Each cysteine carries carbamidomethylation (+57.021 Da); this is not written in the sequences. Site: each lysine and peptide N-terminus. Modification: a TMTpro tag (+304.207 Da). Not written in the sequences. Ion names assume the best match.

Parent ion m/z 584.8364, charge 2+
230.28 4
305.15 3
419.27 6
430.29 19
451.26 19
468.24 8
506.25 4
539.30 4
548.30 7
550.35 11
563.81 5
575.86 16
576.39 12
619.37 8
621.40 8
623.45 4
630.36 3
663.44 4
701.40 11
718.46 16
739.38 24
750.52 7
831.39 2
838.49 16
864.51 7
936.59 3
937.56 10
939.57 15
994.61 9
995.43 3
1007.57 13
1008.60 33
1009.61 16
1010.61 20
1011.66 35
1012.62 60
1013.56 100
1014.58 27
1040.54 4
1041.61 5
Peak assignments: 430.29 is y4, 468.24 is b1, 539.30 is b2, 575.86 is parent-H2O 2+, 630.36 is y6, 701.40 is y7, 739.38 is b4, 838.49 is b5, 937.56 is b6, 994.61 is b7, 995.43 is b7 isotope
Match: YAAEVVGR
Probability correct: 99%
Modified residues: only the fixed ones; Calculated monoisotopic mass: 1167.6573 Da; Organism: Streptomyces formicae; Precursor neutral mass: 1167.658 Da

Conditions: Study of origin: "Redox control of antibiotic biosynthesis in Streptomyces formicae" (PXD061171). The material is from Streptomyces formicae. Recorded for this sample: material: whole-cell biomass; medium: SFM agar; time: 5 days growth. Digestion enzyme: trypsin. MS instrument: Orbitrap Eclipse | fragmentation: CID. The fragment scans are low resolution (about ±0.5 m/z).